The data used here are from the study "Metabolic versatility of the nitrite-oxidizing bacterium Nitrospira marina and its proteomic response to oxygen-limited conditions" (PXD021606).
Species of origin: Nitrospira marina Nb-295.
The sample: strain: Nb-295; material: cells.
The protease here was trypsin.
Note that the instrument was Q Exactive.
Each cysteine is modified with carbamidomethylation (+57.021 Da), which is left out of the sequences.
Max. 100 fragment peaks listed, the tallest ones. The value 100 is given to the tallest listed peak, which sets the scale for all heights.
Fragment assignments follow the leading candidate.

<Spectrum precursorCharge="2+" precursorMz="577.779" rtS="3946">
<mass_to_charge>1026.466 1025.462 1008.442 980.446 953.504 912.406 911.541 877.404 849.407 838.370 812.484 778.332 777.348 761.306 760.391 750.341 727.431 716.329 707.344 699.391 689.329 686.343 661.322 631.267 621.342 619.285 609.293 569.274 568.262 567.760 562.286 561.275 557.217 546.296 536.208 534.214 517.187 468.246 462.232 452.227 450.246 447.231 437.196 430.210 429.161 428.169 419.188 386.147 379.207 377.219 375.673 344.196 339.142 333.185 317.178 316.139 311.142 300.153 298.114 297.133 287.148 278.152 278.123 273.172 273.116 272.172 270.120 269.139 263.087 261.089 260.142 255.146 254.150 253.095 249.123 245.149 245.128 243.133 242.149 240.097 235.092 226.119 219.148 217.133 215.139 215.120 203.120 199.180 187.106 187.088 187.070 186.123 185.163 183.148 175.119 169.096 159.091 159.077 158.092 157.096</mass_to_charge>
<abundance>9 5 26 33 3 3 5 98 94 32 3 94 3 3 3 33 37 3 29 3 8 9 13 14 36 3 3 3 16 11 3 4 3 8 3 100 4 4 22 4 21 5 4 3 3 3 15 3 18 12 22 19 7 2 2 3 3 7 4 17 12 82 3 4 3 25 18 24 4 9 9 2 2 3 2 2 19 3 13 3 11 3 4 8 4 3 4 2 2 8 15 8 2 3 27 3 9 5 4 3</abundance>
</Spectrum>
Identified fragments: y2 (278.152); y3 (377.219); y5 (621.342); b2 (263.087); b3 (419.188); b4 (534.214); b5 (631.267); b5(2+) (316.139); b6 (778.332); b7 (877.404); b8 (1008.442); y2-H2O (260.142); b4-NH3 (517.187); b6-NH3 (761.306); a2 (235.092); a6 (750.341); a7 (849.407); a8 (980.446); int. PFV (344.196)
Candidate peptides:
  MMRDPFVMK - very high
Cleavages seen: 7 of 8 | Order not shown by the fragments: none